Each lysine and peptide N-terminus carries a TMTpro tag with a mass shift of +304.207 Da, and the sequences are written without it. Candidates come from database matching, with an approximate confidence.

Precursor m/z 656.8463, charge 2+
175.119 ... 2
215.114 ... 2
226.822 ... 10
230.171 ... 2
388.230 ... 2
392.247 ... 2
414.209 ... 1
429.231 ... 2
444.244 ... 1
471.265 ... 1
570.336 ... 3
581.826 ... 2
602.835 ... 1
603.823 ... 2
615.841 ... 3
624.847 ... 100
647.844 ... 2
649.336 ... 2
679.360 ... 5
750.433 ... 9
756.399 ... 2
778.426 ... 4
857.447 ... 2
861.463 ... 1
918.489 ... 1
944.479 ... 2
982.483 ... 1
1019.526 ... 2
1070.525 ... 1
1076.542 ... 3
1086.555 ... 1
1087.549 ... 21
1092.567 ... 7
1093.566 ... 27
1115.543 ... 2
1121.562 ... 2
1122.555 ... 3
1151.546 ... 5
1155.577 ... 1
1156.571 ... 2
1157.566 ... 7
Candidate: STGEVM[Oxidation]GVGR (highly likely, 90%)
Modified residues: oxidation on M6 | Monoisotopic mass: 1311.6777 Da | Explained intensity: 56% | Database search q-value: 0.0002 | Measured neutral mass: 1311.678 Da | Order not shown by the fragments: T2-E4, V8-G9
Annotation:
175.119 ... 2 <y1>
215.114 ... 2 <y2-NH3>
226.822 ... 10 <none>
230.171 ... 2 <none>
388.230 ... 2 <y4>
392.247 ... 2 <b1>
414.209 ... 1 <none>
429.231 ... 2 <none>
444.244 ... 1 <none>
471.265 ... 1 <y5-CH4SO>
570.336 ... 3 <y6-CH4SO>
581.826 ... 2 <none>
602.835 ... 1 <none>
603.823 ... 2 <none>
615.841 ... 3 <none>
624.847 ... 100 <p-CH4SO^2>
647.844 ... 2 <p-H2O^2>
649.336 ... 2 <none>
679.360 ... 5 <b4>
750.433 ... 9 <a5>
756.399 ... 2 <y8-CH4SO>
778.426 ... 4 <b5>
857.447 ... 2 <y9-CH4SO>
861.463 ... 1 <b6-CH4SO>
918.489 ... 1 <b7-CH4SO>
944.479 ... 2 <none>
982.483 ... 1 <b7>
1019.526 ... 2 <none>
1070.525 ... 1 <none>
1076.542 ... 3 <none>
1086.555 ... 1 <none>
1087.549 ... 21 <none>
1092.567 ... 7 <none>
1093.566 ... 27 <none>
1115.543 ... 2 <none>
1121.562 ... 2 <none>
1122.555 ... 3 <none>
1151.546 ... 5 <none>
1155.577 ... 1 <none>
1156.571 ... 2 <none>
1157.566 ... 7 <none>

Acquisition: The digestion used trypsin. Recorded on Orbitrap Fusion Lumos.